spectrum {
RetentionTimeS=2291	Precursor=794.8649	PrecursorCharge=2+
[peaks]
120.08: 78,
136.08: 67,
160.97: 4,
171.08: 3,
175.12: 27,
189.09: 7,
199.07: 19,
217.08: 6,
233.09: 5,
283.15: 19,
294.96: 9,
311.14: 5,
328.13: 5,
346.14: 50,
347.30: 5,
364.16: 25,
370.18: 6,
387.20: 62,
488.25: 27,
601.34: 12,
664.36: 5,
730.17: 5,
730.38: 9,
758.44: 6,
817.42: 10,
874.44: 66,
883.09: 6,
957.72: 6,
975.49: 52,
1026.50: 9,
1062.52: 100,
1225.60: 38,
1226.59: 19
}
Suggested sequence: ESFYSTGSQ[+0.9840]LTPDR (0.99)
Mods: deamidation on Q9 | Matched intensity: 84% | Bonds covered: 11 of 13 | Protein: Nuclear receptor ROR-gamma (RORC, P51449) | Residues: 215-228 | Species: Homo sapiens | Precursor neutral mass: 1587.715 Da
Annotated peaks:
* 120.08 = imm(F)
* 136.08 = imm(Y)
* 175.12 = y1
* 189.09 = a2
* 199.07 = b2-H2O
* 217.08 = b2
* 283.15 = internal FY-CO
* 311.14 = internal FY
* 346.14 = b3-H2O
* 364.16 = b3
* 370.18 = y3-NH3
* 387.20 = y3
* 488.25 = y4
* 601.34 = y5
* 730.38 = y6
* 817.42 = y7
* 874.44 = y8
* 975.49 = y9
* 1062.52 = y10

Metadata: The material is from Homo sapiens. Digested with trypsin. MS2 fragmentation method: HCD.